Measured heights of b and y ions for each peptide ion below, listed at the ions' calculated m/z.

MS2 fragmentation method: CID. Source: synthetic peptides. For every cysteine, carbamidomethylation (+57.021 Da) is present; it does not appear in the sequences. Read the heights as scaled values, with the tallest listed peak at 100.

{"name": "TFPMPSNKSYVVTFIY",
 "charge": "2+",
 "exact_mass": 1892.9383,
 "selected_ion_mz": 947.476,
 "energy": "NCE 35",
 "peak_mz": [295.165,346.176,442.234,452.223,477.217,543.281,560.308,574.269,577.271,617.329,626.805,642.350,661.301,676.339,709.372,726.863,741.418,774.892,775.344,800.397,823.418,856.939,896.953,903.439,904.482,990.471,991.513,1119.609,1153.535,1233.651,1252.603,1320.683,1351.672,1417.736,1452.719,1548.777,1599.788,1645.829],
 "intensity": [4,3,3,3,11,13,4,3,5,3,4,7,3,15,17,15,7,10,9,73,83,100,5,20,17,3,2,3,7,2,18,2,31,11,14,1,5,2],
 "assignment": ["y2","b3","y3","b8 2+","b4","y4","y9 2+","b5","b10 2+","y10 2+","b11 2+","y5","b6","b12 2+","y12 2+","b13 2+","y6","y13 2+","b7","b14 2+","y14 2+","b15 2+","y15 2+","b8","y7","b9","y8","y9","b10","y10","b11","y11","b12","y12","b13","y13","b14","y14"]}

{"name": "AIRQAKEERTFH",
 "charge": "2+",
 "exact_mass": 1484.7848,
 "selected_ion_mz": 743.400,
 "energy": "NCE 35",
 "peak_mz": [303.145,334.714,341.230,404.193,409.693,463.756,469.288,540.325,541.807,560.294,651.339,665.865,668.420,689.337,797.463,818.379,926.505,946.474,1017.511,1082.607,1145.570,1330.723],
 "intensity": [6,1,14,4,1,3,7,6,21,32,25,100,25,83,63,13,37,9,13,4,19,1],
 "assignment": ["y2","b6 2+","b3","y3","y6 2+","b8 2+","b4","b5","b9 2+","y4","y10 2+","b11 2+","b6","y5","b7","y6","b8","y7","y8","b9","y9","b11"]}

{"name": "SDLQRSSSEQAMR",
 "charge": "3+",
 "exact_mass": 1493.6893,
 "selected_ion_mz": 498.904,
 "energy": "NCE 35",
 "peak_mz": [175.119,189.102,203.066,253.131,300.659,306.159,316.150,317.652,344.175,361.169,377.197,387.691,404.685,444.209,448.201,505.255,526.251,559.757,590.280,595.276,600.310,634.298,646.822,660.796,687.342,704.336,721.330,774.374,808.362,861.406,895.394,990.449,1189.544],
 "intensity": [10,1,15,4,4,17,8,6,5,12,37,10,6,4,5,37,28,27,54,11,6,20,100,4,6,13,28,10,5,6,2,3,1],
 "assignment": ["y1","y3 2+","b2","y4 2+","b5 2+","y2","b3","y5 2+","b6 2+","y6 2+","y3","b7 2+","y7 2+","b4","y8 2+","y4","y9 2+","b10 2+","y10 2+","b11 2+","b5","y5","y11 2+","b12 2+","b6","y12 2+","y6","b7","y7","b8","y8","b9","b11"]}

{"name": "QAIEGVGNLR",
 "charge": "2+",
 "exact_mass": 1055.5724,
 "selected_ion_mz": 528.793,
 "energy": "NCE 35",
 "peak_mz": [175.119,200.103,279.672,288.203,308.182,313.187,372.704,402.246,429.246,442.230,459.267,499.251,558.336,598.320,615.357,655.341,744.400,769.384,857.484,882.468,928.521],
 "intensity": [4,5,1,7,1,11,5,6,10,13,100,2,8,6,46,1,34,1,15,2,1],
 "assignment": ["y1","b2","y5 2+","y2","y6 2+","b3","y7 2+","y3","y8 2+","b4","y4","b5","y5","b6","y6","b7","y7","b8","y8","b9","y9"]}